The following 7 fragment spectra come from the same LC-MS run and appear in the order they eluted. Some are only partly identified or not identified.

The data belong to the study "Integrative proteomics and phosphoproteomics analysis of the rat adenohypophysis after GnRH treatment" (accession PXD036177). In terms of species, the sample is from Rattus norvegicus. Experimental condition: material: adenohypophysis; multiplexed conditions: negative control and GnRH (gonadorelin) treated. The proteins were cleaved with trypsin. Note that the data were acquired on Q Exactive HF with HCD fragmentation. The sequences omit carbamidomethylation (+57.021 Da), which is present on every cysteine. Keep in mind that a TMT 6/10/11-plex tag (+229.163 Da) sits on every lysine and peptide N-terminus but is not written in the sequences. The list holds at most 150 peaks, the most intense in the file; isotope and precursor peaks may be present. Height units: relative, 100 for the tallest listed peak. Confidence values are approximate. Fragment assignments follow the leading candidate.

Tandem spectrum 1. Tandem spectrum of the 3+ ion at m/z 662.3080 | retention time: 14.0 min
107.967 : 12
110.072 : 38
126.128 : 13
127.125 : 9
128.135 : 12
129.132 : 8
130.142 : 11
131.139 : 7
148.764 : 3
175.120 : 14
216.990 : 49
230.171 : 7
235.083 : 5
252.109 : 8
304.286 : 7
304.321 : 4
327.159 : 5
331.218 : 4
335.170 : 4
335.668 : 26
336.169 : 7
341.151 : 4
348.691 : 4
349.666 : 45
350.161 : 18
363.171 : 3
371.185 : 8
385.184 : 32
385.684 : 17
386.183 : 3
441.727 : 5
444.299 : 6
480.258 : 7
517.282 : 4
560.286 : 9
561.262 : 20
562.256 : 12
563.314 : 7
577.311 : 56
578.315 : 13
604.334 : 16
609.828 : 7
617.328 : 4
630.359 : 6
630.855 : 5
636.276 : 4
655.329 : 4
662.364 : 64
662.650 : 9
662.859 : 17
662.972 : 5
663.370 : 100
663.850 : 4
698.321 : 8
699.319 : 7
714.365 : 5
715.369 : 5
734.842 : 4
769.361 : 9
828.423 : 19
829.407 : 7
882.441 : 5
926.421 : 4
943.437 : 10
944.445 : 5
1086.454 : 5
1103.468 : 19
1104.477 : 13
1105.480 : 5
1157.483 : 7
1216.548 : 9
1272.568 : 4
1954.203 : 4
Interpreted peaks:
| m/z | ion |
|---|---|
| 110.07 | imm(H) |
| 126.13 | reporter ion |
| 127.13 | reporter ion |
| 128.14 | reporter ion |
| 129.13 | reporter ion |
| 130.14 | reporter ion |
| 131.14 | reporter ion |
| 175.12 | y1 |
| 230.17 | intact tag |
| 252.11 | int NH |
| 341.15 | b4-NH3++ |
| 349.67 | b4++ |
| 385.18 | b5++ |
| 385.68 | b5++ M+1 |
| 386.18 | b5++ M+2 |
| 441.73 | b6++ |
| 480.26 | y4 |
| 560.29 | y5-NH3 |
| 561.26 | b3 |
| 577.31 | y5 |
| 578.32 | y5 M+1 |
| 636.28 | b9++ |
| 698.32 | b4 |
| 699.32 | b4 M+1 |
| 714.37 | y6 |
| 769.36 | b5 |
| 828.42 | y7 |
| 882.44 | b6 |
| 926.42 | y8-NH3 |
| 943.44 | y8 |
| 944.45 | y8 M+1 |
| 1086.45 | y9-NH3 |
| 1103.47 | y9 |
| 1104.48 | y9 M+1 |
| 1105.48 | y9 M+2 |
| 1157.48 | b8 |
| 1216.55 | y10 |
Likeliest peptide: CGNHAICN[Deamidated]NHPGTFR
Confidence: leaning
Close rivals: CGNHAICNN[Deamidated]HPGTFR - doubtful
Too few site-determining ions to place the modification firmly.
From protein: Nidogen 1 (Nid1, F1LM84)

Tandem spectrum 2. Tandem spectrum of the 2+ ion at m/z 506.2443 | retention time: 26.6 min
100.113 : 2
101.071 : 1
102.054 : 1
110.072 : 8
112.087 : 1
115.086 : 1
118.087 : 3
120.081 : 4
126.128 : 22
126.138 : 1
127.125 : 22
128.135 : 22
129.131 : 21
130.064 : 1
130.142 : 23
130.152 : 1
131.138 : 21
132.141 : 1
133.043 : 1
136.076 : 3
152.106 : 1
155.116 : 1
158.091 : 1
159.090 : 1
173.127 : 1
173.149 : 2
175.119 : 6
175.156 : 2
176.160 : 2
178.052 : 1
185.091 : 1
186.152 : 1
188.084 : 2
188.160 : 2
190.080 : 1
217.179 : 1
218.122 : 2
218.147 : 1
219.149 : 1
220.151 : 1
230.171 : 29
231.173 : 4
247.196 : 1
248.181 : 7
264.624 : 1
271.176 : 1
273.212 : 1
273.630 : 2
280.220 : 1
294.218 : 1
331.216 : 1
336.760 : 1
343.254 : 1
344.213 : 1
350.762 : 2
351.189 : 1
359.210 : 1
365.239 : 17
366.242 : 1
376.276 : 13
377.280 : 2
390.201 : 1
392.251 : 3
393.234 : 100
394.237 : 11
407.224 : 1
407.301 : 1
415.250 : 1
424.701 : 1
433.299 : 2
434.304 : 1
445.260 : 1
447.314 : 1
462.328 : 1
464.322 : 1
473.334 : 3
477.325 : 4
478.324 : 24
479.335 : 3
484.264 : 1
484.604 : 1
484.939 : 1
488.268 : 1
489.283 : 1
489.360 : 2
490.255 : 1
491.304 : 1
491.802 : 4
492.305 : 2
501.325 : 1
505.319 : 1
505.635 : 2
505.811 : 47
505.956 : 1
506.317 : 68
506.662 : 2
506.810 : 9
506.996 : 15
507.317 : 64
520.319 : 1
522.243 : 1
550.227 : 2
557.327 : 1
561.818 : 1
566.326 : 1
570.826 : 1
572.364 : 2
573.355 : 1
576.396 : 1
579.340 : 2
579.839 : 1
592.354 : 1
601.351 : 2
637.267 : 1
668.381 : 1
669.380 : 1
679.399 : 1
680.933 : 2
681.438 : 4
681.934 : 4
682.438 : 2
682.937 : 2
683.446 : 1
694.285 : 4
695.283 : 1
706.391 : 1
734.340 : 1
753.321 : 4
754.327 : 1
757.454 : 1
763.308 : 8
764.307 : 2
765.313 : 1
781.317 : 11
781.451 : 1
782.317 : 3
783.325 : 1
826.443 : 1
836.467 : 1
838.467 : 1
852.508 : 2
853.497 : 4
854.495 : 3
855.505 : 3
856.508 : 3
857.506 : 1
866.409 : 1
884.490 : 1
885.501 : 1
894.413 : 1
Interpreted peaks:
| m/z | ion |
|---|---|
| 118.09 | y1 |
| 126.13 | reporter ion |
| 127.13 | reporter ion |
| 128.14 | reporter ion |
| 129.13 | reporter ion |
| 130.14 | reporter ion |
| 131.14 | reporter ion |
| 132.14 | reporter ion M+1 |
| 133.04 | imm(C(cam)) |
| 230.17 | intact tag |
| 231.17 | intact tag M+1 |
| 390.20 | b1 |
| 522.24 | a2 |
| 550.23 | b2 |
| 637.27 | b3 |
| 694.29 | b4 |
| 695.28 | b4 M+1 |
| 753.32 | a5 |
| 754.33 | a5 M+1 |
| 763.31 | b5-H2O |
| 764.31 | b5-H2O M+1 |
| 765.31 | b5-H2O M+2 |
| 781.32 | b5 |
| 782.32 | b5 M+1 |
| 783.33 | b5 M+2 |
| 866.41 | a6 |
| 894.41 | b6 |
Likeliest peptide: CCSGSLV
Confidence: tentative

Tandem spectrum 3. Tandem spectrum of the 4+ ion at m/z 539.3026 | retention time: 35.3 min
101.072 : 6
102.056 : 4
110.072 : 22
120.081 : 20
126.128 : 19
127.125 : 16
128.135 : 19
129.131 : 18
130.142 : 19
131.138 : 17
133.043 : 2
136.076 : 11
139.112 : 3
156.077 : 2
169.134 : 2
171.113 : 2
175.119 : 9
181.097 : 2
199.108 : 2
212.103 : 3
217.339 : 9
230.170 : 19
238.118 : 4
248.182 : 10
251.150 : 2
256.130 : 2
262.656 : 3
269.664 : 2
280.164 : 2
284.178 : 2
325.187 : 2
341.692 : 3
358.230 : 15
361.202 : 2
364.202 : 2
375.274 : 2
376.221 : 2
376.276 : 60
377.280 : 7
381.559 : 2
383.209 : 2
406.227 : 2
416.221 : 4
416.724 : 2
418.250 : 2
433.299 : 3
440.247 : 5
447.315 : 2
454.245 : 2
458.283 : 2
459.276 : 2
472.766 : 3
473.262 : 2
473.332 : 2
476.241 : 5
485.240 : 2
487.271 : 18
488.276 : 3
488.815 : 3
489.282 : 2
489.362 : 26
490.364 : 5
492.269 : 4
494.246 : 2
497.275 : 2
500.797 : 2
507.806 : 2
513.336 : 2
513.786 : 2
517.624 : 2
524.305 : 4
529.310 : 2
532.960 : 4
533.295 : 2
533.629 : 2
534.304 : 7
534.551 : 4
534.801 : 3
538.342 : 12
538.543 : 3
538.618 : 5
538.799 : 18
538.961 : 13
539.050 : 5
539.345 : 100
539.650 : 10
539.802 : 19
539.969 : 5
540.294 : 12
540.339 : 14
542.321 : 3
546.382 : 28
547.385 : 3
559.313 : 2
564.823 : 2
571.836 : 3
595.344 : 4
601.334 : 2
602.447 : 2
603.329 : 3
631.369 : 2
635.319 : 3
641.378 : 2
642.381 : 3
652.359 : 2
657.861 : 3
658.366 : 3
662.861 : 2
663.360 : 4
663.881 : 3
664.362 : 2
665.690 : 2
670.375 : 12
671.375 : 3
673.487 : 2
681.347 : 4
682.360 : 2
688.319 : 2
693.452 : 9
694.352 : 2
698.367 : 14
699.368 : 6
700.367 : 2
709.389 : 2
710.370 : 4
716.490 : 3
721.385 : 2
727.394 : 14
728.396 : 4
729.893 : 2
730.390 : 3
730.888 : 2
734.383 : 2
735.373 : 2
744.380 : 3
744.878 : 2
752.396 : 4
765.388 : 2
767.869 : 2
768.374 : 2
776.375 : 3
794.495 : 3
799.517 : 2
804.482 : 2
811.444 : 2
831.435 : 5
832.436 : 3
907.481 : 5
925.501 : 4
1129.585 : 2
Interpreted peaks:
| m/z | ion |
|---|---|
| 101.07 | imm(Q) |
| 102.06 | imm(E) |
| 110.07 | imm(H) |
| 126.13 | reporter ion |
| 127.13 | reporter ion |
| 128.14 | reporter ion |
| 129.13 | reporter ion |
| 130.14 | reporter ion |
| 131.14 | reporter ion |
| 230.17 | intact tag |
| 325.19 | int PNL |
| 358.23 | b1 |
| 376.28 | y1 |
| 377.28 | y1 M+1 |
| 459.28 | a2 |
| 487.27 | b2 |
| 488.28 | b2 M+1 |
| 489.28 | b2 M+2 |
| 489.36 | y2 |
| 490.36 | y2 M+1 |
| 500.80 | y6++ |
| 534.55 | p-H2O++++ |
| 534.80 | p-H2O++++ M+1 |
| 539.05 | p++++ |
| 602.45 | y3 |
| 662.86 | y9-H2O++ |
| 663.36 | y9-NH3++ |
| 670.38 | a4 |
| 671.38 | a4 M+1 |
| 681.35 | b4-NH3 |
| 698.37 | b4 |
| 699.37 | b4 M+1 |
| 700.37 | b4 M+2 |
| 716.49 | y4 |
| 767.87 | b11-NH3++ |
| 768.37 | b11-NH3++ M+1 |
| 776.38 | b11++ |
| 811.44 | b5 |
Likeliest peptide: QEPNLQVDHM[Oxidation]NLLK selected as M+1
Confidence: confident
Monoisotopic mass: 2152.1716 Da | From protein: Nucleobindin-1 (Nucb1, Q63083)

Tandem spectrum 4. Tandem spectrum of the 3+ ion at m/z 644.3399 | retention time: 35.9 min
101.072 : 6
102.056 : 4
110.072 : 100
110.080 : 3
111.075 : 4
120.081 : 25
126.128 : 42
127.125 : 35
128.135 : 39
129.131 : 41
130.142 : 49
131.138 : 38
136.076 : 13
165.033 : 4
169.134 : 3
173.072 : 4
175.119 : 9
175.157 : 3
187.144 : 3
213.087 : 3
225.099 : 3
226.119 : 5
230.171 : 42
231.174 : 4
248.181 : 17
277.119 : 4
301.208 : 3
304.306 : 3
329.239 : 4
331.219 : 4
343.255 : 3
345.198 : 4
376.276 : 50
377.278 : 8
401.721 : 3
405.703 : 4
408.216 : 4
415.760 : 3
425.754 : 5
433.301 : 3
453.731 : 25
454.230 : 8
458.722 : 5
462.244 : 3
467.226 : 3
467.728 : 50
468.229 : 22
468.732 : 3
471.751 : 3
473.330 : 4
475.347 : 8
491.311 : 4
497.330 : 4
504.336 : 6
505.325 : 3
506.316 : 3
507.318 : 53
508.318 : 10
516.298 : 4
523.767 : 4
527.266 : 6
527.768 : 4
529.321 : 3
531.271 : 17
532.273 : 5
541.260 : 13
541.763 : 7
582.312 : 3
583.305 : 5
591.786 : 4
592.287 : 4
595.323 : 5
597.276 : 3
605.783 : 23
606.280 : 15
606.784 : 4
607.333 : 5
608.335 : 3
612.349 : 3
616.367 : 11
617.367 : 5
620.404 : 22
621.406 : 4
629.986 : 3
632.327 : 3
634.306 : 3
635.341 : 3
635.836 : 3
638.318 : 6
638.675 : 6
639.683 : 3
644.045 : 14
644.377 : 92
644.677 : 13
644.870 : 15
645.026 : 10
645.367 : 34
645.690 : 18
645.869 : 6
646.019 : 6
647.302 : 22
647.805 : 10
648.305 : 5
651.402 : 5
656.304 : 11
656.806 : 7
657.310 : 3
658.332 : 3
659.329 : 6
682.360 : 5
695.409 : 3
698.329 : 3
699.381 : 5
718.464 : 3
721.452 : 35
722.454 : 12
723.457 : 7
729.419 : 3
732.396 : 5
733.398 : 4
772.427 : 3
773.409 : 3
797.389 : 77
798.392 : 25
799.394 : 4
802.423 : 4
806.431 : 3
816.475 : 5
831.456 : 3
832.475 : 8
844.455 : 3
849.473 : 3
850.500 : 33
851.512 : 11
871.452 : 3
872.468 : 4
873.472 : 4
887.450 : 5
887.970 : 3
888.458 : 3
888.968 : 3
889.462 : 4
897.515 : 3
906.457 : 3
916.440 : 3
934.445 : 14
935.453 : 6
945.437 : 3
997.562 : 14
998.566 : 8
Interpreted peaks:
| m/z | ion |
|---|---|
| 102.06 | imm(E) |
| 110.07 | imm(H) |
| 111.08 | imm(H) M+1 |
| 120.08 | imm(F) |
| 126.13 | reporter ion |
| 127.13 | reporter ion |
| 128.14 | reporter ion |
| 129.13 | reporter ion |
| 130.14 | reporter ion |
| 131.14 | reporter ion |
| 136.08 | imm(Y) |
| 230.17 | intact tag |
| 231.17 | intact tag M+1 |
| 277.12 | int FE |
| 331.22 | b1 |
| 376.28 | y1 |
| 377.28 | y1 M+1 |
| 425.75 | y5++ |
| 458.72 | b6-H2O++ |
| 467.73 | b6++ |
| 468.23 | b6++ M+1 |
| 468.73 | b6++ M+2 |
| 507.32 | y2 |
| 508.32 | y2 M+1 |
| 541.26 | b7++ |
| 541.76 | b7++ M+1 |
| 595.32 | b3 |
| 605.78 | b8++ |
| 606.28 | b8++ M+1 |
| 606.78 | b8++ M+2 |
| 620.40 | y3 |
| 621.41 | y3 M+1 |
| 638.68 | p-NH3+++ |
| 647.30 | b9-H2O++ |
| 647.81 | b9-H2O++ M+1 |
| 648.31 | b9-H2O++ M+2 |
| 656.30 | b9++ |
| 656.81 | b9++ M+1 |
| 657.31 | b9++ M+2 |
| 682.36 | b4 |
| 721.45 | y4 |
| 722.45 | y4 M+1 |
| 723.46 | y4 M+2 |
| 797.39 | b5 |
| 798.39 | b5 M+1 |
| 799.39 | b5 M+2 |
| 832.48 | y5-H2O |
| 850.50 | y5 |
| 906.46 | a6 |
| 916.44 | b6-H2O |
| 934.45 | b6 |
| 935.45 | b6 M+1 |
| 997.56 | y6 |
| 998.57 | y6 M+1 |
Likeliest peptide: TYTSDHFETIMK
Confidence: confident
Monoisotopic mass: 1929.9912 Da

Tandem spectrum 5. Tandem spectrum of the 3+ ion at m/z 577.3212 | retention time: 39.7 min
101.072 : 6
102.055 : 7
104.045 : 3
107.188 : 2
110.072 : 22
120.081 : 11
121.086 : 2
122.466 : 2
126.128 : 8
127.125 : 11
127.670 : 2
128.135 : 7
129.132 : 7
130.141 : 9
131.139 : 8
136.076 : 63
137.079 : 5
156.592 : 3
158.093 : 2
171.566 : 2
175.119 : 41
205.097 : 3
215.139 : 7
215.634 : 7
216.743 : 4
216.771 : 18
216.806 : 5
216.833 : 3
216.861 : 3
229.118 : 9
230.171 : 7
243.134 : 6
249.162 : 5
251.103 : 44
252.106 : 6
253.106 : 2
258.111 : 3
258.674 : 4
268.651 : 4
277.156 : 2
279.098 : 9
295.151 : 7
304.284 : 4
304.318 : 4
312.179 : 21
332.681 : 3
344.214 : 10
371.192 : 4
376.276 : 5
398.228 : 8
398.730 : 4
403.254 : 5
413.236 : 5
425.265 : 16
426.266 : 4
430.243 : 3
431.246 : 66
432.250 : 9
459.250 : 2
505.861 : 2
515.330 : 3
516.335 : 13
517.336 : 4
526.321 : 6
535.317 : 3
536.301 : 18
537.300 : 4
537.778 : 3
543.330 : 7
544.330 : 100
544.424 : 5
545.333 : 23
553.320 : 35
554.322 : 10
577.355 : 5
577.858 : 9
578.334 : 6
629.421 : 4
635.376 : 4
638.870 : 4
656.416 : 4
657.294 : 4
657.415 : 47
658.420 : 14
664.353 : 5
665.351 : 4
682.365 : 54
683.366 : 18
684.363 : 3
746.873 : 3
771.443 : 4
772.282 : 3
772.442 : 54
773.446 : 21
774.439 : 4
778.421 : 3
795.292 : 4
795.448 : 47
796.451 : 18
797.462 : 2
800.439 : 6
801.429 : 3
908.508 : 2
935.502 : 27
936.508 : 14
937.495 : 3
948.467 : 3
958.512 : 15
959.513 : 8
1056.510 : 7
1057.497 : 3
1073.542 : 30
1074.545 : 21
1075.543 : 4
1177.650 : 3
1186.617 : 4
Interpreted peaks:
| m/z | ion |
|---|---|
| 101.07 | imm(Q) |
| 102.06 | imm(E) |
| 110.07 | imm(H) |
| 126.13 | reporter ion |
| 127.13 | reporter ion |
| 128.14 | reporter ion |
| 129.13 | reporter ion |
| 130.14 | reporter ion |
| 131.14 | reporter ion |
| 136.08 | imm(Y) |
| 137.08 | imm(Y) M+1 |
| 156.59 | y2++ |
| 158.09 | y1-NH3 |
| 175.12 | y1 |
| 215.14 | int LE-CO |
| 229.12 | int IN[Deamidated] |
| 230.17 | intact tag |
| 243.13 | int LE |
| 249.16 | int YL-CO |
| 251.10 | int N[Deamidated]Y-CO |
| 252.11 | int N[Deamidated]Y-CO M+1 |
| 253.11 | int N[Deamidated]Y-CO M+2 |
| 258.11 | int EQ |
| 268.65 | y4-NH3++ |
| 277.16 | int YL |
| 279.10 | int N[Deamidated]Y |
| 295.15 | y2-NH3 |
| 312.18 | y2 |
| 332.68 | y5-H2O++ |
| 344.21 | b1 |
| 371.19 | int LEQ |
| 398.23 | y6++ |
| 398.73 | y6++ M+1 |
| 403.25 | a2 |
| 413.24 | b2-H2O |
| 425.27 | y3 |
| 426.27 | y3 M+1 |
| 431.25 | b2 |
| 432.25 | b2 M+1 |
| 516.34 | a3 |
| 517.34 | a3 M+1 |
| 526.32 | b3-H2O |
| 544.33 | b3 |
| 545.33 | b3 M+1 |
| 553.32 | y4 |
| 554.32 | y4 M+1 |
| 629.42 | a4 |
| 657.42 | b4 |
| 658.42 | b4 M+1 |
| 664.35 | y5-H2O |
| 665.35 | y5-H2O M+1 |
| 682.37 | y5 |
| 683.37 | y5 M+1 |
| 772.44 | b5 |
| 773.45 | b5 M+1 |
| 778.42 | b11++ |
| 795.45 | y6 |
| 796.45 | y6 M+1 |
| 935.50 | b6 |
| 936.51 | b6 M+1 |
| 958.51 | y7 |
| 959.51 | y7 M+1 |
| 1056.51 | y8-NH3 |
| 1073.54 | y8 |
| 1074.55 | y8 M+1 |
| 1075.54 | y8 M+2 |
| 1186.62 | y9 |
Likeliest peptide: NSLIN[Deamidated]YLEQIHR
Confidence: confident
Monoisotopic mass: 1728.9362 Da | From protein: Carboxypeptidase E (Cpe, P15087)

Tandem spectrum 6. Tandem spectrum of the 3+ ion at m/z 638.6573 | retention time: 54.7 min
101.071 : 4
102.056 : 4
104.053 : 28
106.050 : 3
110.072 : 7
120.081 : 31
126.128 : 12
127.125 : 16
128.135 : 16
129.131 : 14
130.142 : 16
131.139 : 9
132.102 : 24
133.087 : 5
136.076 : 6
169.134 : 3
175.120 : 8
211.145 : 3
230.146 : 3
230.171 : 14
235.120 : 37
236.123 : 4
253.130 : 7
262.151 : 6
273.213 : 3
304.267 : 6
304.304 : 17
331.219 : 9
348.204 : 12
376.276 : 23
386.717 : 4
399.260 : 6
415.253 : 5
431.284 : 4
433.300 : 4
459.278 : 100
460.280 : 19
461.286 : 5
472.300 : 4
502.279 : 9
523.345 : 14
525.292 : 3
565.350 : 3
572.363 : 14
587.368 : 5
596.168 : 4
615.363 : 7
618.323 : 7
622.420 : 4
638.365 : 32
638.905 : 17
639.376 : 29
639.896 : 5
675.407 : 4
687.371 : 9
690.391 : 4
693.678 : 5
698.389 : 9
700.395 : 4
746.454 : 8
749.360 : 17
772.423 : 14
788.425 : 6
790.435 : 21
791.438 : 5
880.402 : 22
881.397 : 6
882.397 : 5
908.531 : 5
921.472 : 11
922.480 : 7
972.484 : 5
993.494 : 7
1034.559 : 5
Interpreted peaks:
| m/z | ion |
|---|---|
| 101.07 | imm(Q) |
| 102.06 | imm(E) |
| 104.05 | imm(M) |
| 126.13 | reporter ion |
| 127.13 | reporter ion |
| 128.14 | reporter ion |
| 129.13 | reporter ion |
| 130.14 | reporter ion |
| 131.14 | reporter ion |
| 175.12 | y1 |
| 230.17 | intact tag |
| 262.15 | y2 |
| 331.22 | b1 |
| 431.28 | a2 |
| 459.28 | b2 |
| 460.28 | b2 M+1 |
| 461.29 | b2 M+2 |
| 572.36 | b3 |
| 618.32 | y5 |
| 749.36 | y6 |
| 772.42 | b5-H2O |
| 790.44 | b5 |
| 791.44 | b5 M+1 |
| 880.40 | y7 |
| 921.47 | b6 |
| 922.48 | b6 M+1 |
| 993.49 | y8 |
| 1034.56 | b7 |
Likeliest peptide: TQLMSMLMMNLESR
Confidence: confident
Monoisotopic mass: 1912.9446 Da | From protein: Mitochondrial-processing peptidase subunit alpha (Pmpca, P20069)

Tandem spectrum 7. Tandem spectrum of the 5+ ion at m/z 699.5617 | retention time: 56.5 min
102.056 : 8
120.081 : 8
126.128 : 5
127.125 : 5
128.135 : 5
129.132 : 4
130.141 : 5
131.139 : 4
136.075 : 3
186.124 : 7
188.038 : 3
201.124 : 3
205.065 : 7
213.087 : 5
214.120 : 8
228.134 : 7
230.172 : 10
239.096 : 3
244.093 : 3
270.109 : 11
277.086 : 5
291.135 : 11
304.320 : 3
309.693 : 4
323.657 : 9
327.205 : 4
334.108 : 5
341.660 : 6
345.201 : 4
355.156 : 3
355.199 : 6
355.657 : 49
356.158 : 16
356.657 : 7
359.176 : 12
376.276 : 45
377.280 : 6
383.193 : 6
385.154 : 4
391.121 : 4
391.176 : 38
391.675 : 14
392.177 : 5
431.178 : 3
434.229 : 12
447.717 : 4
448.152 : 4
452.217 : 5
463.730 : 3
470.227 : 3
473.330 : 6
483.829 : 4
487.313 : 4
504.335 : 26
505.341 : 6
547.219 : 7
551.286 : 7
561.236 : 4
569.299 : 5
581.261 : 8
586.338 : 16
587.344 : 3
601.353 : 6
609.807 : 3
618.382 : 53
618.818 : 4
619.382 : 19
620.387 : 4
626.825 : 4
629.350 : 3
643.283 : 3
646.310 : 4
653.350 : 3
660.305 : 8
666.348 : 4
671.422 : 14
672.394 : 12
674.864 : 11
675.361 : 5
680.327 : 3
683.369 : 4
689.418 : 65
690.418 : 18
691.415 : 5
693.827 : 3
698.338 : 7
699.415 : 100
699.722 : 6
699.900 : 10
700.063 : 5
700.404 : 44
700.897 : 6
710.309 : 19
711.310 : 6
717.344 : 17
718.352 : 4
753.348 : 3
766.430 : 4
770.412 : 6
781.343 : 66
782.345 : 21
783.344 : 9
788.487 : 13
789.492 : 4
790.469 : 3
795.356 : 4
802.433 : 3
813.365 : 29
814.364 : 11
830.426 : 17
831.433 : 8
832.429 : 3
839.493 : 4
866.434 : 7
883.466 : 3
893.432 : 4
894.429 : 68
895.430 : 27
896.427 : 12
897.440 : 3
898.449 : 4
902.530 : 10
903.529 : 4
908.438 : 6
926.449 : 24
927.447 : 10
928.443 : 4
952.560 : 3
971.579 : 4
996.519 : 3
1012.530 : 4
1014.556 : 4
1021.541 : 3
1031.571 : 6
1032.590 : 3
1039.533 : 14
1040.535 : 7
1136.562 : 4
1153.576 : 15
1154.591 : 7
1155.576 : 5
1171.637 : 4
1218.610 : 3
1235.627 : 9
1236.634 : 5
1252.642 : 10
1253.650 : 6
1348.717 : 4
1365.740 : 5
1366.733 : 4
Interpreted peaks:
| m/z | ion |
|---|---|
| 102.06 | imm(E) |
| 126.13 | reporter ion |
| 127.13 | reporter ion |
| 128.14 | reporter ion |
| 129.13 | reporter ion |
| 130.14 | reporter ion |
| 131.14 | reporter ion |
| 186.12 | int NV-CO |
| 201.12 | int LS |
| 205.07 | int GM[Oxidation] |
| 213.09 | int PD |
| 214.12 | int NV |
| 228.13 | int LN |
| 230.17 | intact tag |
| 244.09 | int EN |
| 270.11 | int PDG |
| 277.09 | int M[Oxidation]E |
| 309.69 | y3++ |
| 327.21 | int LNV |
| 334.11 | int GM[Oxidation]E |
| 376.28 | y1 |
| 377.28 | y1 M+1 |
| 383.19 | int LPDG |
| 431.18 | int SVED |
| 448.15 | int GM[Oxidation]EN |
| 470.23 | int PDGLS |
| 487.31 | y2-NH3 |
| 504.34 | y2 |
| 505.34 | y2 M+1 |
| 569.30 | int PDGLSV |
| 581.26 | b3 |
| 601.35 | y3-NH3 |
| 609.81 | y9-NH3++ |
| 618.38 | y3 |
| 619.38 | y3 M+1 |
| 620.39 | y3 M+2 |
| 666.35 | y10-NH3++ |
| 672.39 | y4-NH3 |
| 674.86 | y10++ |
| 675.36 | y10++ M+1 |
| 689.42 | y4 |
| 690.42 | y4 M+1 |
| 691.42 | y4 M+2 |
| 710.31 | b4 |
| 711.31 | b4 M+1 |
| 753.35 | a5 |
| 781.34 | b5 |
| 782.35 | b5 M+1 |
| 783.34 | b5 M+2 |
| 788.49 | y5 |
| 789.49 | y5 M+1 |
| 866.43 | a6 |
| 894.43 | b6 |
| 895.43 | b6 M+1 |
| 896.43 | b6 M+2 |
| 902.53 | y6 |
| 903.53 | y6 M+1 |
| 1014.56 | y7-NH3 |
| 1031.57 | y7 |
| 1171.64 | y9-CH4SO |
| 1218.61 | y9-NH3 |
| 1235.63 | y9 |
| 1236.63 | y9 M+1 |
| 1348.72 | y10 |
Likeliest peptide: GMM[Dioxidation]EALPDGLSVEDILNVLGM[Oxidation]ENVANQK
Confidence: doubtful
Close rivals: GM[Dioxidation]MEALPDGLSVEDILNVLGM[Oxidation]ENVANQK - doubtful
Too few site-determining ions to place the modification firmly.